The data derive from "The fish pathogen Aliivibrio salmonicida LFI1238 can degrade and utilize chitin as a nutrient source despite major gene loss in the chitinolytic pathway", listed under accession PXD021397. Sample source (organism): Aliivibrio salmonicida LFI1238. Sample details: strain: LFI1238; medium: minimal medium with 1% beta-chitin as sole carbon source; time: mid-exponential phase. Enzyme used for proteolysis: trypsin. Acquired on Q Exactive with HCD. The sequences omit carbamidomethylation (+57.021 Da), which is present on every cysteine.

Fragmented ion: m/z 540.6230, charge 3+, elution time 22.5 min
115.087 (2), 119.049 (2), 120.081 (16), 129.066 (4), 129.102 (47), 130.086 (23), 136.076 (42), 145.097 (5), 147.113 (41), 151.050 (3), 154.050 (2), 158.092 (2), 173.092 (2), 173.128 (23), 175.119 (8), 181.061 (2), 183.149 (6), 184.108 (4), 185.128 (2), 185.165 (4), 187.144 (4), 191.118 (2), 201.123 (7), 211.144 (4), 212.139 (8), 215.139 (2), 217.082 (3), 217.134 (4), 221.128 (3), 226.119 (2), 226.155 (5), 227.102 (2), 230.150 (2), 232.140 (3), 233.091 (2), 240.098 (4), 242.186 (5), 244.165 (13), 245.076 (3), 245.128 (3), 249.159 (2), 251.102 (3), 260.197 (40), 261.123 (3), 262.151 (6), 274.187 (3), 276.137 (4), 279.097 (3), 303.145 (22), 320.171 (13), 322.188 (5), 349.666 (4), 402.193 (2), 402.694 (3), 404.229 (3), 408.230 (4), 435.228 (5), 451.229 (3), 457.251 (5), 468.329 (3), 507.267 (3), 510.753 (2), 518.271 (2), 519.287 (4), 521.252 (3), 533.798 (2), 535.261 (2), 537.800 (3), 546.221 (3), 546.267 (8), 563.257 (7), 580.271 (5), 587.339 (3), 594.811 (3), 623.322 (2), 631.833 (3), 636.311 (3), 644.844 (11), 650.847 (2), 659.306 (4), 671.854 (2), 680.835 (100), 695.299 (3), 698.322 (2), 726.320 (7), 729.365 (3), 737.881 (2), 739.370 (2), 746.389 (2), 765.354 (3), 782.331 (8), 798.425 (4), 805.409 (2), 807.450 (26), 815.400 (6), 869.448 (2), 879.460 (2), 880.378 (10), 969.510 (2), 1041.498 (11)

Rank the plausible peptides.
YRPELRPFEGDIK (very high)

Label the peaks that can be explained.
120.081 (Imm-F), 129.102 (y1-H2O), 130.086 (y1-NH3), 136.076 (Imm-Y), 147.113 (y1), 217.134 (internal PF-CO), 227.102 (internal PE), 242.186 (y2-H2O), 245.128 (internal PF), 260.197 (y2), 303.145 (b2-NH3), 320.171 (b2), 408.230 (b6++), 518.271 (a4), 537.800 (y9++), 546.221 (internal PFEGD), 546.267 (b4), 594.811 (b9++), 623.322 (b10++), 650.847 (y11++), 659.306 (internal PFEGDI), 680.835 (b11++), 798.425 (b6-NH3), 805.409 (y7)

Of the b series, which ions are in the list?
b2, b4, b6, b9, b10 and b11.